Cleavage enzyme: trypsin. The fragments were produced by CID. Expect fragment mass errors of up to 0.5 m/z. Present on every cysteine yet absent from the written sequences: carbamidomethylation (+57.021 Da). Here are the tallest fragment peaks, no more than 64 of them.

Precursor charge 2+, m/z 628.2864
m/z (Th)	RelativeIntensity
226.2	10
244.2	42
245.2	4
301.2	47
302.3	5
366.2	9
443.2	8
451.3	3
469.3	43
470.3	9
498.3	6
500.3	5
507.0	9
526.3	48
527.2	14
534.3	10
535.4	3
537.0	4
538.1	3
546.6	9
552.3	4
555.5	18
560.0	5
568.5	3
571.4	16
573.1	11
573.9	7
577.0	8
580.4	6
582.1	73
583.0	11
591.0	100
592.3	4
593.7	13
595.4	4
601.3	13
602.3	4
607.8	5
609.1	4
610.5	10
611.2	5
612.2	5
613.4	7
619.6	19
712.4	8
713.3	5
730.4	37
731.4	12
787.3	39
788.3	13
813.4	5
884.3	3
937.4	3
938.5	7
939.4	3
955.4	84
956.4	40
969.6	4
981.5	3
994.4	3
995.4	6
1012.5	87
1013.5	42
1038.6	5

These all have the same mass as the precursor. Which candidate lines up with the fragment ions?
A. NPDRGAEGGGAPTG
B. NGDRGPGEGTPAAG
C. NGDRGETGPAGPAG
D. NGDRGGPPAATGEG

C, peptide NGDRGETGPAGPAG. Number of matched b and y ions: 3 for A, 9 for B, 17 for C and 9 for D.

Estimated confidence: 99%
Peaks accounted for: y3 244.2 | y4 301.2 | y6 469.3 | y7 526.3 | y10 813.4 | y11 969.6 | y13++ 571.4 | b4 443.2 | b5 500.3 | b7 730.4 | b8 787.3 | b9 884.3 | b10 955.4 | b11 1012.5 | b11++ 507.0 | b12++ 555.5 | b13++ 591.0 | y3-H2O 226.2 | y6-H2O 451.3 | b6-H2O 611.2 | b7-H2O 712.4 | b10-H2O 937.4 | b10-NH3 938.5 | b11-H2O 994.4 | b11-NH3 995.4 | a6 601.3 | precursor-H2O++ 619.6 | y6 isotope 470.3 | y7 isotope 527.2 | b7 isotope 731.4 | b8 isotope 788.3 | b10-NH3 isotope 939.4 | b10 isotope 956.4 | b11 isotope 1013.5